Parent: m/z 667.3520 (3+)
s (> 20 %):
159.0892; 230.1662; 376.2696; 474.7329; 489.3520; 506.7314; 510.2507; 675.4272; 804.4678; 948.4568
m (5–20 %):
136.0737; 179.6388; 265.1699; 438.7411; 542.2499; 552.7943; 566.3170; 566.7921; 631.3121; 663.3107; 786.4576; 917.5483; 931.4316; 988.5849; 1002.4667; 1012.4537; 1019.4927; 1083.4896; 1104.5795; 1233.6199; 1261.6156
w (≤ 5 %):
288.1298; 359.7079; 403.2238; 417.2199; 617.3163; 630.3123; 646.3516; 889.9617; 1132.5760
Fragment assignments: 376.27 y1 +K[TMT6plex]; 489.35 y2 +L; 675.43 y3 +W; 804.47 y4 +E; 917.55 y5 +I; 988.58 y6 +A; 1012.45 b6; 506.73 b6++; 1083.49 b7 +A; 542.25 b7++; 663.31 b9++ +IE; 786.46 y4-H2O; 630.31 b3-NH3; 948.46 b6-CH4SO; 1019.49 b7-CH4SO; 1132.58 b8-CH4SO; 1261.62 b9-CH4SO; 136.07 imm(Y); 159.09 imm(W); 230.17 tag ion
Putative peptide: [TMT6plex]-RM[Oxidation]NYSDAIEWLK[TMT6plex] - 99%
Calculated mass: 1999.0603 Da
Precursor mass error: -13.0 ppm
Cleavages seen: 6 of 11
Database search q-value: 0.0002
From protein: Asparagine--tRNA ligase, cytoplasmic (Nars1, Q8BP47)
Residues the ladder does not order: R1-D6

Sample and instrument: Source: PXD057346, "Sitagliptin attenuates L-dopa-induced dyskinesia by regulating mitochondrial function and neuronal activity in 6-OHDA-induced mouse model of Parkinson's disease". Biological source: Mus musculus. Sample conditions: run type: fraction series; material: striatum; mixed conditions: vehicle + L-dopa and sitagliptin + L-dopa; fraction: fraction 05. Digestion of the proteins employed trypsin. Spectra from Orbitrap Exploris 240, fragmentation method HCD.